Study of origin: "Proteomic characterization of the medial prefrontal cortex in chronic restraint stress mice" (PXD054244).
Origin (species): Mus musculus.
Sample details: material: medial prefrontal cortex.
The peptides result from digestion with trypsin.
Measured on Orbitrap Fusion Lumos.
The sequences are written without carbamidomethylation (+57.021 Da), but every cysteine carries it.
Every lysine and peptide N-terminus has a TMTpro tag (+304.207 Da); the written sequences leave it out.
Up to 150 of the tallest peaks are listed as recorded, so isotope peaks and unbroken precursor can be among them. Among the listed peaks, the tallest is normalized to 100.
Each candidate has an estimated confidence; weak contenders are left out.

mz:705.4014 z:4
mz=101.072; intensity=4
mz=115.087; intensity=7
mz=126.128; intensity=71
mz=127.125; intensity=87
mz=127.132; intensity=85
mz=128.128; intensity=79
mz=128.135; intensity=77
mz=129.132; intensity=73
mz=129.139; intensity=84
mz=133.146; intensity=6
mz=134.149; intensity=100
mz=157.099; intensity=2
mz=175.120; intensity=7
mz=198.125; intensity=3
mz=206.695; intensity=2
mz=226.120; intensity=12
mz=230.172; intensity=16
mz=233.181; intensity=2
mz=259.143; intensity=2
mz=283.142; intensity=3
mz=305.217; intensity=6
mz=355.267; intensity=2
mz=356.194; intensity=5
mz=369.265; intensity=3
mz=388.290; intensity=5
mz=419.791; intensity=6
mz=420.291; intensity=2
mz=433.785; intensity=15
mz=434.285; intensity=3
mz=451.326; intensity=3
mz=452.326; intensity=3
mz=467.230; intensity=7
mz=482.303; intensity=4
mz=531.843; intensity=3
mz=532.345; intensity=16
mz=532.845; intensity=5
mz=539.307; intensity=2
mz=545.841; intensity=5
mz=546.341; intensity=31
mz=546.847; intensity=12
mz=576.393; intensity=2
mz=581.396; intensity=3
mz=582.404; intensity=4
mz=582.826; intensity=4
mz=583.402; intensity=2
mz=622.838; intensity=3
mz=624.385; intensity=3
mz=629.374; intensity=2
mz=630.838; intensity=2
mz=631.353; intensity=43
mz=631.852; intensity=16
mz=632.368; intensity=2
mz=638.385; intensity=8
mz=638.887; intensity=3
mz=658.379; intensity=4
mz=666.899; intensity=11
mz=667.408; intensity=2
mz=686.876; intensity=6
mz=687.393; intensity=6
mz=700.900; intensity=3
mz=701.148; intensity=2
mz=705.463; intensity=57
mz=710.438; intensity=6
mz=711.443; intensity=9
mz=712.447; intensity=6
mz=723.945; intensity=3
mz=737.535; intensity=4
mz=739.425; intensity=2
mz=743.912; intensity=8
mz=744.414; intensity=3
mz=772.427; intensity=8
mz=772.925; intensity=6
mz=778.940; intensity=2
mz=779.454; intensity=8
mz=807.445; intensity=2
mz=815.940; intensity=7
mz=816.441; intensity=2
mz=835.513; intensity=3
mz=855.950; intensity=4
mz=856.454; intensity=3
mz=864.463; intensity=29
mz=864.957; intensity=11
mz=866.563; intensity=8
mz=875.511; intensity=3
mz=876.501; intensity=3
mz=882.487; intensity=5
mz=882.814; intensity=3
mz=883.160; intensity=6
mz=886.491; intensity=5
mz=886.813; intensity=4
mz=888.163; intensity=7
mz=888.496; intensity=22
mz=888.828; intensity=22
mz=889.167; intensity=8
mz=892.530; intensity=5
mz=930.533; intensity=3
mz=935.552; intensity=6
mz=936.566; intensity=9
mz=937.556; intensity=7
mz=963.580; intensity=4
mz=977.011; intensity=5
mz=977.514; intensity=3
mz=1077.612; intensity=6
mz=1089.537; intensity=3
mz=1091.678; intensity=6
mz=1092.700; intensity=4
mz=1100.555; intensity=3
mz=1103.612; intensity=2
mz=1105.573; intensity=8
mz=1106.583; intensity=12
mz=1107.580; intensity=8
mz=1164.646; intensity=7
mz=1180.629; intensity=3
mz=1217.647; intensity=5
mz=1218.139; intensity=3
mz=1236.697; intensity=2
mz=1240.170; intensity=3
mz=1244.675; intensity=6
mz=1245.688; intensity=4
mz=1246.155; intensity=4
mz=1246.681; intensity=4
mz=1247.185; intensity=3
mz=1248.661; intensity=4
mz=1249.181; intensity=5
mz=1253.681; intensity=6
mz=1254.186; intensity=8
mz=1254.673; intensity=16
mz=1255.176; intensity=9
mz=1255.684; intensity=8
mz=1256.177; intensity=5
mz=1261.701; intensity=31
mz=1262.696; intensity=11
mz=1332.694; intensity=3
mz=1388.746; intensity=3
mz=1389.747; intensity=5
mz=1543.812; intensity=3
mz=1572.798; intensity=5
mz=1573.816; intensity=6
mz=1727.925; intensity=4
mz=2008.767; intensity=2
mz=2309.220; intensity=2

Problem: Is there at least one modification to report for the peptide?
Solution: Modifications to report: none.

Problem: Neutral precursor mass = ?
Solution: Computed: 2817.576 Da. Method: (m/z − 1.00728) × 4.

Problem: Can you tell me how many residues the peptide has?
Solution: 21 residues in total.

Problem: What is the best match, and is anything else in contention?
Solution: KEPQPSGPQPSGGAGGGGGKR - 0.99

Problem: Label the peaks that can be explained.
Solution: 175.120: y1, 835.513: y6, 892.530: y7, 963.580: y8, 1077.612: y10, 539.307: y10 2+, 1164.646: y11, 582.826: y11 2+, 1261.701: y12, 631.353: y12 2+, 1389.747: y13, 743.912: y14 2+, 1543.812: y15, 772.427: y15 2+, 815.940: y16 2+, 1727.925: y17, 864.463: y17 2+, 977.011: y19 2+, 369.265: b1 2+, 866.563: b2, 433.785: b2 2+, 482.303: b3 2+, 1091.678: b4, 546.341: b4 2+, 638.385: b6 2+, 666.899: b7 2+, 779.454: b9 2+, 1106.583: b19 2+, 875.511: y7-NH3, 1244.675: y12-NH3, 622.838: y12-NH3 2+, 686.876: y13-NH3 2+, 855.950: y17-NH3 2+, 629.374: b6-H2O 2+, 658.379: b7-NH3 2+, 700.900: p-H2O 4+, 701.148: p-NH3 4+, 198.125: internal PQ-CO, 226.120: internal PQ, 283.142: internal GPQ, 467.230: internal PQPSG, 101.072: imm(Q), 305.217: tag ion, 126.128: tag reporter, 127.125: tag reporter, 127.132: tag reporter, 128.128: tag reporter, 128.135: tag reporter, 129.132: tag reporter, 129.139: tag reporter, 133.146: tag reporter, 134.149: tag reporter, 434.285: b2 2+ 13C, 546.847: b4 2+ 13C, 631.852: y12 2+ 13C, 638.887: b6 2+ 13C, 744.414: y14 2+ 13C, 772.925: y15 2+ 13C, 816.441: y16 2+ 13C, 856.454: y17-NH3 2+ 13C, 977.514: y19 2+ 13C, 1245.688: y12-NH3 13C, 1246.681: y12-NH3 13C2, 1262.696: y12 13C

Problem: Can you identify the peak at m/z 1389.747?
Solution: m/z 1389.747 corresponds to y13, i.e. the last 13 residues (QPSGGAGGGGGKR), charge 1+.